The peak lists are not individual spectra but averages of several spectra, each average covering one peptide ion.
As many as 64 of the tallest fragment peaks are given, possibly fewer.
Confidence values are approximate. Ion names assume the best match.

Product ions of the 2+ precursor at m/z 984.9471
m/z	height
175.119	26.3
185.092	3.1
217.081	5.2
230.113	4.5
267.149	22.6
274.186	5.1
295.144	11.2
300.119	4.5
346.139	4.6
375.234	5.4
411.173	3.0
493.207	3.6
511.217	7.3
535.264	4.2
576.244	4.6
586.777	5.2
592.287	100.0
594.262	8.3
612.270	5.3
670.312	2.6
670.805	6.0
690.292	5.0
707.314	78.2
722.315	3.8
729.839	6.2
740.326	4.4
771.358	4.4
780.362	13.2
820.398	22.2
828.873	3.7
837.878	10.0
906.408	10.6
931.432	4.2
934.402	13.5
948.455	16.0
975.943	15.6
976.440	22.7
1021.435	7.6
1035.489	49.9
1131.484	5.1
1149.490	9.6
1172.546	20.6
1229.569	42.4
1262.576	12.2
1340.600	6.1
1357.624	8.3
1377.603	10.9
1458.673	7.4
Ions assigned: 175.119 -> y1, 217.081 -> int(DT), 230.113 -> int(TQ), 267.149 -> a2, 274.186 -> y2, 295.144 -> b2, 375.234 -> y3, 493.207 -> b4-H2O, 511.217 -> b4, 535.264 -> y4, 586.777 -> y10^2, 592.287 -> y5, 612.270 -> b5, 670.312 -> y12-H2O^2, 670.805 -> y12-NH3^2, 690.292 -> y6-NH3, 707.314 -> y6, 722.315 -> b6-H2O, 729.839 -> y13^2, 740.326 -> b6, 771.358 -> y14-H2O^2, 780.362 -> y14^2, 820.398 -> y7, 828.873 -> y15-H2O^2, 837.878 -> y15^2, 906.408 -> a8, 931.432 -> y8-NH3, 934.402 -> b8, 948.455 -> y8, 975.943 -> precursor-H2O^2, 976.440 -> precursor-NH3^2, 1021.435 -> b9, 1035.489 -> y9, 1131.484 -> b10-H2O, 1149.490 -> b10, 1172.546 -> y10, 1229.569 -> y11, 1262.576 -> b11, 1340.600 -> y12-NH3, 1357.624 -> y12, 1377.603 -> b12, 1458.673 -> y13
Plausible peptides:
1) FFDTTQGHSQIN(deam)GC(cam)TVR	very strong
Modifications: deamidation on N12 and carbamidomethylation on C14
Theoretical neutral mass: 1967.8796 Da
Matched intensity: 96%
Cleavages seen: 15 of 16
Organism: Escherichia coli
Stretches of unproven order: none

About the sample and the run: Species of origin: Escherichia coli. Fragmented using HCD.